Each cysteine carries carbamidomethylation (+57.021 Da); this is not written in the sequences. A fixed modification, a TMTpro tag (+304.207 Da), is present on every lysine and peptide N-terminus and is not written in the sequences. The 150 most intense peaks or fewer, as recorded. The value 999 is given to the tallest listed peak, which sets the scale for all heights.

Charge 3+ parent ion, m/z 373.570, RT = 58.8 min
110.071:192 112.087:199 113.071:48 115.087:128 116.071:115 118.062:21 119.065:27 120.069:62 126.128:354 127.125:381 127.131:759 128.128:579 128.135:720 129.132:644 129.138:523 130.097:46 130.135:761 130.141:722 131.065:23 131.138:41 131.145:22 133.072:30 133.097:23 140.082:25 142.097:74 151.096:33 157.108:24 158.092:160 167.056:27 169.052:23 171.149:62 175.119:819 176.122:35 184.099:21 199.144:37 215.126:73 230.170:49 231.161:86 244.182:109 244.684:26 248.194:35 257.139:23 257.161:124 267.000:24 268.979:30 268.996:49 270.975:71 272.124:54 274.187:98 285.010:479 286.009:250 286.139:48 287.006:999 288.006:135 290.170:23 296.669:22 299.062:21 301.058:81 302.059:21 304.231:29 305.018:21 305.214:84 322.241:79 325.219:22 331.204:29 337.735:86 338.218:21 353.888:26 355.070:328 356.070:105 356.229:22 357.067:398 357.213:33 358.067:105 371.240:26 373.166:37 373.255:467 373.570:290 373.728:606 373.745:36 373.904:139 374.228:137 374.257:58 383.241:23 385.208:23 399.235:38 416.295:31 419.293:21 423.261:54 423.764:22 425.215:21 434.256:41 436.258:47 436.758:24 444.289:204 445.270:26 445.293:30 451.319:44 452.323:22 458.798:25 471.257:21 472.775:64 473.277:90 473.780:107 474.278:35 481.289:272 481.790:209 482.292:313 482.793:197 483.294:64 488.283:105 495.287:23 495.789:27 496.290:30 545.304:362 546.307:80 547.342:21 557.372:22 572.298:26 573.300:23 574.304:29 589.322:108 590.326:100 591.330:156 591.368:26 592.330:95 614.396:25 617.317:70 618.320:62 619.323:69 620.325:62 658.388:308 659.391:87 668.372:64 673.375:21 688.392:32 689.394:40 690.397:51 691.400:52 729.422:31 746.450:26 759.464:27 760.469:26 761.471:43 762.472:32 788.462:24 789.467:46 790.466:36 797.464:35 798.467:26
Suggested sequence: RIGDVVR - fairly high; else RLGDVVR - very low
Mods: only the fixed ones; Chemical formula: C42[13C]7H88N14[15N]2O13; Calculated monoisotopic mass: 1117.6892 Da; Intensity explained: 48%; Bond coverage: 6 of 6
Peak annotations, assuming the first: Imm-R-NH3 = 112.087 | reporter = 126.128 | reporter = 127.125 | reporter = 127.131 | reporter = 128.128 | reporter = 128.135 | reporter = 129.132 | reporter = 129.138 | reporter = 130.135 | reporter = 130.141 | reporter = 131.138 | reporter = 131.145 | y1-H2O = 157.108 | y1-NH3 = 158.092 | y1 = 175.119 | y1 iso1 = 176.122 | b1²⁺ = 231.161 | y2-NH3 = 257.161 | int. GDV = 272.124 | y2 = 274.187 | int. IGD = 286.139 | tag ion = 305.214 | y3-NH3 = 356.229 | p³⁺ = 373.570 | p³⁺ iso1 = 373.904 | int. IGDV = 385.208 | b5²⁺ = 423.261 | b5²⁺ iso1 = 423.764 | y4-NH3 = 471.257 | y4 = 488.283 | y5 = 545.304 | y5 iso1 = 546.307 | b2-NH3 = 557.372 | b3-NH3 = 614.396 | y6 = 658.388 | y6 iso1 = 659.391 | b4-NH3 = 729.422 | b4 = 746.450

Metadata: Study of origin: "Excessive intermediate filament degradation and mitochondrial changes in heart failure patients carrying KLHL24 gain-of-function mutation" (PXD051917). Taxon: Homo sapiens. Proteins were digested with trypsin. Instrument: Orbitrap Exploris 480; fragmentation: HCD.